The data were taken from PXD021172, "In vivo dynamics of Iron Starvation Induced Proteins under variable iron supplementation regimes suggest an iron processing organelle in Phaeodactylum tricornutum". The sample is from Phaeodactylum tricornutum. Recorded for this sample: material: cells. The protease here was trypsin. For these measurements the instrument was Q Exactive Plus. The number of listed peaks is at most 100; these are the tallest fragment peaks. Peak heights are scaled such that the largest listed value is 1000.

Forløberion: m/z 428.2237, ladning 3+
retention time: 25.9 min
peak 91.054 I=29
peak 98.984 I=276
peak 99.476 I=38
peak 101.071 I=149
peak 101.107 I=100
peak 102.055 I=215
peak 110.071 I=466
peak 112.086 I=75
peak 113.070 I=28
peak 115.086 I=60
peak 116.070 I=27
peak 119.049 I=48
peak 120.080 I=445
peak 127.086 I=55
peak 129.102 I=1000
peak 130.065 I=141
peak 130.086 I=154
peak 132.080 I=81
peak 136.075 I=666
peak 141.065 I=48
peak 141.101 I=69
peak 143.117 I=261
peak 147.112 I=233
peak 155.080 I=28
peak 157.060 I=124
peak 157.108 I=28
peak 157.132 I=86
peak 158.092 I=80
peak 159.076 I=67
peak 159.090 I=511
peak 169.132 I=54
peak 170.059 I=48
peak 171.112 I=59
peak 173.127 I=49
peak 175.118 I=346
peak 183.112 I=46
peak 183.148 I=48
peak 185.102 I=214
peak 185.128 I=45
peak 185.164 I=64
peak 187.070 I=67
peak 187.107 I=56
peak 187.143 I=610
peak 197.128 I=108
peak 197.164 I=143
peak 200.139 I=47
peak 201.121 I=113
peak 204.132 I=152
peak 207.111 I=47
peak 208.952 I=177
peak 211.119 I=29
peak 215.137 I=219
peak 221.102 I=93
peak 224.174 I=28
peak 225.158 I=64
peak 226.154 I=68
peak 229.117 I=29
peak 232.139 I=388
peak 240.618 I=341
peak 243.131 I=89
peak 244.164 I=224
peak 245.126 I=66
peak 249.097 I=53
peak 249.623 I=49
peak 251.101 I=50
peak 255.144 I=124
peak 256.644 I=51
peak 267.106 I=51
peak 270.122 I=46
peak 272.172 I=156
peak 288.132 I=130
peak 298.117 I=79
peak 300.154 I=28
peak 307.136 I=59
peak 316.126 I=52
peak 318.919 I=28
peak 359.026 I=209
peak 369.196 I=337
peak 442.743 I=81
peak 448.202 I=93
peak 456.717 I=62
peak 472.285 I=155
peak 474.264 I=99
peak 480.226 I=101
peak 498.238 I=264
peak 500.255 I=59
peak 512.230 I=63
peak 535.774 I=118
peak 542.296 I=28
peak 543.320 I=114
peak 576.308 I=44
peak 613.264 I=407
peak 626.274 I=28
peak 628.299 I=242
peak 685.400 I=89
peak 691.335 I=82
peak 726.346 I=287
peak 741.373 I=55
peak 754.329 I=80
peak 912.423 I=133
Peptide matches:
* KLEWLDEHGR - very strong
Modifications: none
Formula: C57H87N17O17
Calculated mass: 1281.6466 Da
Precursor mass error: +2.1 ppm
Intensity explained: 34%
Backbone bonds with an ion: 7 of 9
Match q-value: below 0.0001
From protein: SET domain-containing protein (PHATRDRAFT_42590, B7FNU8)
Order not shown by the fragments: K1-E3
Assignments: 175.118 (y1) | 232.139 (y2) | 369.196 (y3) | 185.102 (y3++) | 498.238 (y4) | 249.623 (y4++) | 613.264 (y5) | 307.136 (y5++) | 726.346 (y6) | 912.423 (y7) | 456.717 (y7++) | 157.108 (y1-H2O) | 158.092 (y1-NH3) | 480.226 (y4-H2O) | 240.618 (y4-H2O++) | 448.202 (y7-NH3++) | 512.230 (y8-H2O++) | 224.174 (b2-H2O) | 225.158 (b2-NH3) | 101.107 (a1) | 542.296 (LEWL internal) | 102.055 (immonium E) | 110.071 (immonium H) | 112.086 (immonium R-NH3) | 159.090 (immonium W)